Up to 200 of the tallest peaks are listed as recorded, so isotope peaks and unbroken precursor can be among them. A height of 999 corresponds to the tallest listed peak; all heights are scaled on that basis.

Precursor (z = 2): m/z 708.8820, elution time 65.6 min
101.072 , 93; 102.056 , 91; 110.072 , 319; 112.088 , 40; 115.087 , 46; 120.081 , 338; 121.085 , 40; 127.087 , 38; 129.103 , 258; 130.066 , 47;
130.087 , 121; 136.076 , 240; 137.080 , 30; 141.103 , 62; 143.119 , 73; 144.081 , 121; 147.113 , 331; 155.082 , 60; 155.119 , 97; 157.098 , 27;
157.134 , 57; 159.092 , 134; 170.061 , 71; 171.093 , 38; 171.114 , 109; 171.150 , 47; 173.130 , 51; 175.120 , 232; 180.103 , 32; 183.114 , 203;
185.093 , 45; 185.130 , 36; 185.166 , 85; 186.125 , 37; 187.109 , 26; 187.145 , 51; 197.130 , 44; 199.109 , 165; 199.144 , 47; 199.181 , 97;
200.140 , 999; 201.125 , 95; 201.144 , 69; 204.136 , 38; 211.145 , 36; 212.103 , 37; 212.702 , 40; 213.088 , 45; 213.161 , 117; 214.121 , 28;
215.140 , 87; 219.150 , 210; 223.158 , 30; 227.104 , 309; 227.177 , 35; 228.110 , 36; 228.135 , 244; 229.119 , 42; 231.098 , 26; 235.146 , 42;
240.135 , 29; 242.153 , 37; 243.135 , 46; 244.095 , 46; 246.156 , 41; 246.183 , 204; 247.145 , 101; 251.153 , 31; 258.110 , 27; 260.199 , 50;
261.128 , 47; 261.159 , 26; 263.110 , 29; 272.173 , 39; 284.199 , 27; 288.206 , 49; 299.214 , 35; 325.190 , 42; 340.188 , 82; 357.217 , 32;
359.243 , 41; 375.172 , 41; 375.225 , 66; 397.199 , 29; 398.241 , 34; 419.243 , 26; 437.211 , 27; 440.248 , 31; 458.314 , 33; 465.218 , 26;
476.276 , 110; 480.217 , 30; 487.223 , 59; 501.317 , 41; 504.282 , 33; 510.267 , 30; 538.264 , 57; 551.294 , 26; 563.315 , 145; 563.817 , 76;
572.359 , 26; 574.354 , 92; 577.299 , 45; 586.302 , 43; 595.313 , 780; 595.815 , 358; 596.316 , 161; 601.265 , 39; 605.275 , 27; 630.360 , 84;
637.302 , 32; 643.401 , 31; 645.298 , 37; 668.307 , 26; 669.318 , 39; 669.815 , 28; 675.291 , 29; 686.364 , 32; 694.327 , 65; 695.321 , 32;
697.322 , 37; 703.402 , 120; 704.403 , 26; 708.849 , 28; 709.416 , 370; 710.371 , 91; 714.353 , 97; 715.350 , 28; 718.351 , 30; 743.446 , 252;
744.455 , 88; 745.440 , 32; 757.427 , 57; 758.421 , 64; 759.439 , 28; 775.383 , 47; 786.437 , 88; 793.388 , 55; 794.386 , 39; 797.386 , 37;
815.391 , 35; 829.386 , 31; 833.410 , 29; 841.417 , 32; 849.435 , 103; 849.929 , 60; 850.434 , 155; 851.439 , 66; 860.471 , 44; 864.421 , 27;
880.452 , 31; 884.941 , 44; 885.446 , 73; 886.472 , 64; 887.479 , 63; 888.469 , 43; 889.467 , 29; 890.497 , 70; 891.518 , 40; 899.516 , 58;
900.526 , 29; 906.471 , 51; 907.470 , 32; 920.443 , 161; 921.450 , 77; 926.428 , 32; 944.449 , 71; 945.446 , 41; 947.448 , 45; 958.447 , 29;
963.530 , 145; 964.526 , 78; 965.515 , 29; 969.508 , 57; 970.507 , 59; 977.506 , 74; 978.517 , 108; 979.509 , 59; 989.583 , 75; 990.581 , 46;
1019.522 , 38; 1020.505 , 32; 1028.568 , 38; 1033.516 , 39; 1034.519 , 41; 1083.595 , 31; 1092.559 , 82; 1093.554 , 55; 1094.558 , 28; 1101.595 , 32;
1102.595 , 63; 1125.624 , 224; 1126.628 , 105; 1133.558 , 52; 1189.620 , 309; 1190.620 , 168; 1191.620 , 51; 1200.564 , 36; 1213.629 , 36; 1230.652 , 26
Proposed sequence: NLPEIM(ox)NITEVK (prob. 0.99)
Mods: oxidation on M6; Formula: C61H105N15O21S; Calculated monoisotopic mass: 1415.7330 Da; Error: +11.6 ppm; Protein: EKC/KEOPS complex subunit TPRKB (TPRKB, Q9Y3C4); Residues: 135-146; Order taken from the database: N1-L2, N7-I8
Annotation: 102.06: immonium E | 129.10: y1-H2O | 130.09: y1-NH3 | 147.11: y1 | 200.14: a2 | 201.14: a2 isotope | 228.14: b2 | 246.18: y2 | 325.19: b3 | 340.19: int LPE | 357.22: y3-H2O | 375.17: int IM(ox)N | 375.23: y3 | 437.21: b4-NH3 | 476.28: y4 | 487.22: int PEIM(ox) | 563.32: y10-CH4SO++ | 563.82: y10-CH4SO++ isotope | 586.30: y10-H2O++ | 595.31: y10++ | 595.82: y10++ isotope | 596.32: y10++ 2nd isotope | 601.27: int PEIM(ox)N | 697.32: b6-NH3 | 703.40: y6 | 704.40: y6 isotope | 714.35: b6 | 715.35: b6 isotope | 786.44: y7-CH4SO | 833.41: y7-NH3 | 850.43: y7 | 851.44: y7 isotope | 963.53: y8 | 964.53: y8 isotope | 1028.57: y9-CH4SO | 1092.56: y9 | 1093.55: y9 isotope | 1094.56: y9 2nd isotope | 1125.62: y10-CH4SO | 1126.63: y10-CH4SO isotope | 1189.62: y10 | 1190.62: y10 isotope | 1191.62: y10 2nd isotope

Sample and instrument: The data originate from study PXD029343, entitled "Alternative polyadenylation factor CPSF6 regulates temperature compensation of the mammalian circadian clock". The sample material stems from Homo sapiens. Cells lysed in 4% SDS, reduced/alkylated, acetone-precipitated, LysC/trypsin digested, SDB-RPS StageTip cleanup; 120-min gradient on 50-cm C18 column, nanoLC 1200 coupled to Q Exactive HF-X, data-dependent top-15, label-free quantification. Experimental condition: strain: U-2 OS; material: cells. The enzyme used for digestion was trypsin. Fragmentation = HCD.